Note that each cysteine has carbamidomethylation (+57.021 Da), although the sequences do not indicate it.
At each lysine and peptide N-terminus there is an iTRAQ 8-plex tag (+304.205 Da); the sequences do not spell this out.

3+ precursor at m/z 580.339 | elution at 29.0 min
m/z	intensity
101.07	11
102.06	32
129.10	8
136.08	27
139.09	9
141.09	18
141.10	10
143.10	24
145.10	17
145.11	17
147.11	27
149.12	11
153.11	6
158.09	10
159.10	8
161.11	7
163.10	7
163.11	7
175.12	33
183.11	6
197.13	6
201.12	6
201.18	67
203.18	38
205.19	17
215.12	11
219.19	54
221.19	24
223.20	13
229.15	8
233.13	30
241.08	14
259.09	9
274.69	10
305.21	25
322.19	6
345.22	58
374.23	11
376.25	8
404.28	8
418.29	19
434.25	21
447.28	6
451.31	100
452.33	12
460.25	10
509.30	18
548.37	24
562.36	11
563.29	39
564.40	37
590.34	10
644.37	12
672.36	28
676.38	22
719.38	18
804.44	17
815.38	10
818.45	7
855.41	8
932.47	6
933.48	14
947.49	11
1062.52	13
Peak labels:
451.31 → y1
564.40 → y2
434.25 → b1
563.29 → b2
676.38 → b3
804.44 → b4
933.48 → b5
1062.52 → b6
644.37 → y8-H2O++
101.07 → immonium Q
102.06 → immonium E
305.21 → intact tag
Sequence: EELQEELLK
Confidence: 0.99
Theoretical neutral mass: 1737.9974 Da
Share of listed intensity explained: 29%
Cleavages seen: 8 of 8
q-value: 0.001
Order not shown by the fragments: none

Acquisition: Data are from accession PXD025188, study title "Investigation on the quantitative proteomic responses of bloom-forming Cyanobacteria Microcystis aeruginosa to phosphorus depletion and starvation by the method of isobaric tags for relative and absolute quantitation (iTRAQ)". Source species: Microcystis aeruginosa. Sample details: strain: FACHB-905; material: cells; medium: BG-11 with varied phosphorus; time: 7 days; mixed conditions: phosphorus 5.4 mg/L (2 replicates), 0.054 mg/L (3 replicates), 0 mg/L (3 replicates); fraction: SCX fraction 6. Digestion was done with trypsin. Setup: Q Exactive HF, HCD.